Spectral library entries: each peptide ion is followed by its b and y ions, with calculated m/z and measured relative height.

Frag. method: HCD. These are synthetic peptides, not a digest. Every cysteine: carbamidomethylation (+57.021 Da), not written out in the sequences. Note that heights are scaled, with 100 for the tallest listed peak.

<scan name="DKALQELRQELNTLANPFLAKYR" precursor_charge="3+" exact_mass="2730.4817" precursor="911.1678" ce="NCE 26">
<peaks>
  <ion mz="826.952" intensity="100" ion="b14++"/>
  <ion mz="862.471" intensity="100" ion="b15++"/>
  <ion mz="894.520" intensity="100" ion="y7"/>
  <ion mz="919.492" intensity="100" ion="b16++"/>
  <ion mz="1008.562" intensity="50" ion="y8"/>
  <ion mz="1079.600" intensity="50" ion="y9"/>
</peaks>
</scan>

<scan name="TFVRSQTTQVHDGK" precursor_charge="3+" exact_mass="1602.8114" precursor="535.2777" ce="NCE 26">
<peaks>
  <ion mz="147.113" intensity="2" ion="y1"/>
  <ion mz="204.134" intensity="14" ion="y2"/>
  <ion mz="228.614" intensity="1" ion="y4++"/>
  <ion mz="249.123" intensity="19" ion="b2"/>
  <ion mz="278.148" intensity="2" ion="y5++"/>
  <ion mz="319.161" intensity="7" ion="y3"/>
  <ion mz="392.701" intensity="7" ion="y7++"/>
  <ion mz="443.225" intensity="7" ion="y8++"/>
  <ion mz="456.220" intensity="16" ion="y4"/>
  <ion mz="461.243" intensity="1" ion="b8++"/>
  <ion mz="507.254" intensity="1" ion="y9++"/>
  <ion mz="525.272" intensity="2" ion="b9++"/>
  <ion mz="555.289" intensity="18" ion="y5"/>
  <ion mz="628.821" intensity="8" ion="y11++"/>
  <ion mz="643.336" intensity="5" ion="b11++"/>
  <ion mz="678.355" intensity="100" ion="y12++"/>
  <ion mz="683.347" intensity="18" ion="y6"/>
  <ion mz="700.849" intensity="24" ion="b12++"/>
  <ion mz="719.383" intensity="9" ion="b6"/>
  <ion mz="751.889" intensity="19" ion="y13++"/>
  <ion mz="784.395" intensity="13" ion="y7"/>
  <ion mz="820.431" intensity="7" ion="b7"/>
  <ion mz="885.442" intensity="7" ion="y8"/>
  <ion mz="921.479" intensity="5" ion="b8"/>
  <ion mz="1049.537" intensity="2" ion="b9"/>
</peaks>
</scan>

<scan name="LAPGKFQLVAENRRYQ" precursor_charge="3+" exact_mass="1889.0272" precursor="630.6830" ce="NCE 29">
<peaks>
  <ion mz="185.128" intensity="20" ion="b2"/>
  <ion mz="368.696" intensity="12" ion="y5++"/>
  <ion mz="574.812" intensity="8" ion="y9++"/>
  <ion mz="638.841" intensity="16" ion="y10++"/>
  <ion mz="712.376" intensity="56" ion="y11++"/>
  <ion mz="776.423" intensity="12" ion="y12++"/>
  <ion mz="804.934" intensity="52" ion="y13++"/>
  <ion mz="853.460" intensity="100" ion="y14++"/>
  <ion mz="888.979" intensity="4" ion="y15++"/>
</peaks>
</scan>

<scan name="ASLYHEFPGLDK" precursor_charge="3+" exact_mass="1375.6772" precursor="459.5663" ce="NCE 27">
<peaks>
  <ion mz="147.113" intensity="15" ion="y1"/>
  <ion mz="159.076" intensity="28" ion="b2"/>
  <ion mz="262.140" intensity="20" ion="y2"/>
  <ion mz="265.153" intensity="21" ion="y5++"/>
  <ion mz="375.224" intensity="4" ion="y3"/>
  <ion mz="432.245" intensity="16" ion="y4"/>
  <ion mz="471.738" intensity="99" ion="y8++"/>
  <ion mz="529.298" intensity="54" ion="y5"/>
  <ion mz="553.269" intensity="68" ion="y9++"/>
  <ion mz="572.283" intensity="2" ion="b5"/>
  <ion mz="609.811" intensity="58" ion="y10++"/>
  <ion mz="653.327" intensity="100" ion="y11++"/>
  <ion mz="676.366" intensity="19" ion="y6"/>
  <ion mz="701.325" intensity="5" ion="b6"/>
  <ion mz="805.409" intensity="24" ion="y7"/>
  <ion mz="848.394" intensity="4" ion="b7"/>
  <ion mz="942.468" intensity="14" ion="y8"/>
  <ion mz="1105.531" intensity="4" ion="y9"/>
</peaks>
</scan>

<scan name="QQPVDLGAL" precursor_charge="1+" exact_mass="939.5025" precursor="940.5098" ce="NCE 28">
<peaks>
  <ion mz="257.124" intensity="20" ion="b2"/>
  <ion mz="260.160" intensity="3" ion="y3"/>
  <ion mz="354.177" intensity="3" ion="b3"/>
  <ion mz="373.245" intensity="3" ion="y4"/>
  <ion mz="453.246" intensity="7" ion="b4"/>
  <ion mz="488.271" intensity="5" ion="y5"/>
  <ion mz="568.273" intensity="6" ion="b5"/>
  <ion mz="681.357" intensity="22" ion="b6"/>
  <ion mz="684.393" intensity="100" ion="y7"/>
  <ion mz="738.378" intensity="6" ion="b7"/>
  <ion mz="809.415" intensity="13" ion="b8"/>
</peaks>
</scan>

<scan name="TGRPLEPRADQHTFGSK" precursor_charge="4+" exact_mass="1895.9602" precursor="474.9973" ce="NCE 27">
<peaks>
  <ion mz="147.113" intensity="8" ion="y1"/>
  <ion mz="291.166" intensity="5" ion="y3"/>
  <ion mz="315.178" intensity="3" ion="b3"/>
  <ion mz="338.674" intensity="5" ion="y6++"/>
  <ion mz="402.704" intensity="16" ion="y7++"/>
  <ion mz="415.211" intensity="82" ion="y11+++"/>
  <ion mz="438.235" intensity="18" ion="y4"/>
  <ion mz="453.569" intensity="11" ion="b12+++"/>
  <ion mz="487.252" intensity="13" ion="b13+++"/>
  <ion mz="539.282" intensity="24" ion="y5"/>
  <ion mz="547.291" intensity="100" ion="b10++"/>
  <ion mz="555.281" intensity="5" ion="b15+++"/>
  <ion mz="584.292" intensity="11" ion="b16+++"/>
  <ion mz="611.320" intensity="34" ion="b11++"/>
  <ion mz="654.357" intensity="63" ion="b6"/>
  <ion mz="679.850" intensity="11" ion="b12++"/>
</peaks>
</scan>

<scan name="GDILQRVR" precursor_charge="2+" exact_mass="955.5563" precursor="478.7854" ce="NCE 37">
<peaks>
  <ion mz="173.056" intensity="4" ion="b2"/>
  <ion mz="175.119" intensity="28" ion="y1"/>
  <ion mz="274.187" intensity="8" ion="y2"/>
  <ion mz="279.677" intensity="3" ion="y4++"/>
  <ion mz="286.140" intensity="17" ion="b3"/>
  <ion mz="336.219" intensity="9" ion="y5++"/>
  <ion mz="392.761" intensity="100" ion="y6++"/>
  <ion mz="399.224" intensity="3" ion="b4"/>
  <ion mz="430.288" intensity="2" ion="y3"/>
  <ion mz="450.275" intensity="3" ion="y7++"/>
  <ion mz="558.347" intensity="8" ion="y4"/>
  <ion mz="671.431" intensity="8" ion="y5"/>
  <ion mz="683.383" intensity="11" ion="b6"/>
  <ion mz="782.452" intensity="3" ion="b7"/>
</peaks>
</scan>

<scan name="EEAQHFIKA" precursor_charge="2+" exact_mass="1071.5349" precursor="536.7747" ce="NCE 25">
<peaks>
  <ion mz="218.150" intensity="80" ion="y2"/>
  <ion mz="259.092" intensity="40" ion="b2"/>
  <ion mz="330.130" intensity="19" ion="b3"/>
  <ion mz="331.234" intensity="18" ion="y3"/>
  <ion mz="407.732" intensity="34" ion="y7++"/>
  <ion mz="458.188" intensity="7" ion="b4"/>
  <ion mz="472.253" intensity="19" ion="y8++"/>
  <ion mz="478.302" intensity="29" ion="y4"/>
  <ion mz="492.251" intensity="40" ion="b8++"/>
  <ion mz="595.247" intensity="16" ion="b5"/>
  <ion mz="615.361" intensity="38" ion="y5"/>
  <ion mz="742.315" intensity="33" ion="b6"/>
  <ion mz="814.457" intensity="62" ion="y7"/>
  <ion mz="855.400" intensity="100" ion="b7"/>
</peaks>
</scan>

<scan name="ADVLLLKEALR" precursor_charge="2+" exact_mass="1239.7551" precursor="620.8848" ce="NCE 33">
<peaks>
  <ion mz="175.119" intensity="17" ion="y1"/>
  <ion mz="187.071" intensity="9" ion="b2"/>
  <ion mz="286.140" intensity="95" ion="b3"/>
  <ion mz="288.203" intensity="4" ion="y2"/>
  <ion mz="308.692" intensity="3" ion="y5++"/>
  <ion mz="359.240" intensity="17" ion="y3"/>
  <ion mz="365.235" intensity="5" ion="y6++"/>
  <ion mz="399.224" intensity="52" ion="b4"/>
  <ion mz="421.777" intensity="22" ion="y7++"/>
  <ion mz="478.319" intensity="43" ion="y8++"/>
  <ion mz="488.283" intensity="36" ion="y4"/>
  <ion mz="512.308" intensity="28" ion="b5"/>
  <ion mz="527.853" intensity="56" ion="y9++"/>
  <ion mz="585.366" intensity="13" ion="y10++"/>
  <ion mz="616.378" intensity="82" ion="y5"/>
  <ion mz="625.392" intensity="6" ion="b6"/>
  <ion mz="729.462" intensity="100" ion="y6"/>
  <ion mz="842.546" intensity="82" ion="y7"/>
  <ion mz="882.529" intensity="3" ion="b8"/>
  <ion mz="953.567" intensity="2" ion="b9"/>
  <ion mz="955.630" intensity="31" ion="y8"/>
  <ion mz="1054.698" intensity="4" ion="y9"/>
</peaks>
</scan>

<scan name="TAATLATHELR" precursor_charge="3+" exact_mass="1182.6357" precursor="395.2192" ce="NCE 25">
<peaks>
  <ion mz="173.092" intensity="70" ion="b2"/>
  <ion mz="175.119" intensity="10" ion="y1"/>
  <ion mz="244.129" intensity="14" ion="b3"/>
  <ion mz="277.656" intensity="11" ion="y4++"/>
  <ion mz="288.203" intensity="21" ion="y2"/>
  <ion mz="328.180" intensity="13" ion="y5++"/>
  <ion mz="363.698" intensity="27" ion="y6++"/>
  <ion mz="417.246" intensity="11" ion="y3"/>
  <ion mz="420.240" intensity="49" ion="y7++"/>
  <ion mz="458.261" intensity="2" ion="b5"/>
  <ion mz="470.764" intensity="47" ion="y8++"/>
  <ion mz="506.283" intensity="100" ion="y9++"/>
  <ion mz="541.801" intensity="31" ion="y10++"/>
  <ion mz="554.305" intensity="24" ion="y4"/>
  <ion mz="655.352" intensity="39" ion="y5"/>
  <ion mz="726.389" intensity="61" ion="y6"/>
  <ion mz="839.473" intensity="23" ion="y7"/>
  <ion mz="940.521" intensity="4" ion="y8"/>
</peaks>
</scan>